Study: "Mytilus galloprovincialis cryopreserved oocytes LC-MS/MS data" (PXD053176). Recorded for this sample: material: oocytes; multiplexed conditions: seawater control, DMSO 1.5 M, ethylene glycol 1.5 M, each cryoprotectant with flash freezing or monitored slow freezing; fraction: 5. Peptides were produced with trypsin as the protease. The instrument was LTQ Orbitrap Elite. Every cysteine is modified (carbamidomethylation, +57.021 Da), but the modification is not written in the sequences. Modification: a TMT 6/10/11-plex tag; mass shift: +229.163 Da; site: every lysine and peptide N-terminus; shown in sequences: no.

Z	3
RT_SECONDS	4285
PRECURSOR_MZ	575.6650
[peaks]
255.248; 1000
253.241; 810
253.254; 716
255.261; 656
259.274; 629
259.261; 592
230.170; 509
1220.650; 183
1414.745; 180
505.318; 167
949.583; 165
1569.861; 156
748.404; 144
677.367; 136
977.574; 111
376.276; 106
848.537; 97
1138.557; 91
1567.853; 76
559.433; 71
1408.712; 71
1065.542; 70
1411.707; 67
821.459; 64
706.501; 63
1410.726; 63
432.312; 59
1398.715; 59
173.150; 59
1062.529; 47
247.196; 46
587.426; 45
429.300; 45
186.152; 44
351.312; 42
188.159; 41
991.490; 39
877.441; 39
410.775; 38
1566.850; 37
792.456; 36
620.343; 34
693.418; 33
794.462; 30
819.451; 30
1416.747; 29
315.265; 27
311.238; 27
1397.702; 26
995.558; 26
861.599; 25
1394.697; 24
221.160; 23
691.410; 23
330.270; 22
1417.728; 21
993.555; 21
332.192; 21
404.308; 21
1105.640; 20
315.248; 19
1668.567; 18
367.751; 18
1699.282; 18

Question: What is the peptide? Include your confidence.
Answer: KFNEAGDEK
Confidence in the match: 0.99

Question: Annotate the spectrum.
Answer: 230.17: tag ion, 367.75: b2++, 376.28: y1, 505.32: y2, 559.43: a1, 587.43: b1, 620.34: y3, 677.37: y4, 706.50: a2, 748.40: y5, 848.54: b3, 877.44: y6, 949.58: a4, 977.57: b4, 991.49: y7, 1105.64: b6, 1138.56: y8

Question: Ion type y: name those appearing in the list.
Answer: y1, y2, y3, y4, y5, y6, y7 and y8.